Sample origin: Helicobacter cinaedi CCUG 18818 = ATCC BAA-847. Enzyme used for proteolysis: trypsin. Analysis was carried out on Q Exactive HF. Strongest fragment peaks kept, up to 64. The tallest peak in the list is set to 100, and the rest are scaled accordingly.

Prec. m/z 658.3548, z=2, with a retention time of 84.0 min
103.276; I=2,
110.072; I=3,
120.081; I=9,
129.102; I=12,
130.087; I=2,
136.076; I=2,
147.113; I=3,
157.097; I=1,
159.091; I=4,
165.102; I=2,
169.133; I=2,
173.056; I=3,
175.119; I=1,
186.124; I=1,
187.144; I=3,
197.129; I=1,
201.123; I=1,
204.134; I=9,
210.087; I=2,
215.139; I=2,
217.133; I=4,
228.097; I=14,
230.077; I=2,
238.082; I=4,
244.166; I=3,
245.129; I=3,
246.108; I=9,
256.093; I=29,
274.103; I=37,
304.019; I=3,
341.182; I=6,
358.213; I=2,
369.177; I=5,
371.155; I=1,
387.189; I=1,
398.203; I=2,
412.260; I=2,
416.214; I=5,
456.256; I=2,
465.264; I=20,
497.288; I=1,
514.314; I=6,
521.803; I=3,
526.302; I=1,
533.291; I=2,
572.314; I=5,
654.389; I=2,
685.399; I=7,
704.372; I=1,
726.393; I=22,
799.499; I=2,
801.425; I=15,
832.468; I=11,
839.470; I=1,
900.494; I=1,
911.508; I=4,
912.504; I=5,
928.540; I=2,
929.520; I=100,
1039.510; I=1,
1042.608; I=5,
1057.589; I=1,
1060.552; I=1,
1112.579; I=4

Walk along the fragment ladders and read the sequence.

Given a precursor m/z of 658.3548 and a charge of 2+, the neutral mass equals 1314.695 Da.

Here is the y series, read from the C-terminus and starting from water plus a proton (19.018):
y1 147.113: +128.095 = K
y2 204.134: +57.021 = G
y4 416.214: +212.080 = tentatively D + P, order unknown
y5 572.314: +156.100 = R
y6 685.399: +113.085 = L/I
y7 832.468: +147.069 = F
y8 929.520: +97.052 = P
y9 1042.608: +113.088 = L/I
Between the last y ion and the whole peptide (MH+): 273.09 = tentatively S + W, order unknown

b series, N-terminal end first, starting from the mass of a proton (1.007):
b2 173.056: +172.049 = tentatively D + G, order unknown
b3 274.103: +101.047 = T
b4 387.189: +113.086 = L/I
b ion 900.494: +513.305 = an open gap
b ion 1112.579: +212.085 = tentatively D + P, order unknown
From the last b ion up to MH+ less water: 185.11 = tentatively G + K, order unknown

Combined: [172.049 Da]TLPFLR[212.085 Da]GK. These steps give only the mass of each gap. L is written for L/I.

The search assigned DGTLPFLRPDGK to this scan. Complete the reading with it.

172.049 Da is DG, whose residues add up to 172.048.
212.085 Da is PD, whose residues add up to 212.080.
The whole peptide comes to 1314.693 Da, against 1314.695 measured.

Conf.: almost certain, 99%
Assigned peaks: 120.081 is imm. F | 129.102 is y1-H2O | 130.087 is y1-NH3 | 147.113 is y1 | 173.056 is b2 | 186.124 is y2-H2O | 187.144 is internal-TL-CO | 197.129 is internal-TL-H2O | 204.134 is y2 | 215.139 is internal-TL | 217.133 is internal-PF-CO | 245.129 is internal-PF | 246.108 is a3 | 256.093 is b3-H2O | 274.103 is b3 | 358.213 is internal-LPF | 369.177 is b4-H2O | 387.189 is b4 | 398.203 is y4-H2O | 416.214 is y4 | 456.256 is y8-H2O^2 | 465.264 is y8^2 | 514.314 is internal-PFLR | 521.803 is y9^2 | 572.314 is y5 | 685.399 is y6 | 726.393 is internal-PFLRPD | 832.468 is y7 | 900.494 is b8 | 911.508 is y8-H2O | 929.520 is y8 | 1042.608 is y9 | 1112.579 is b10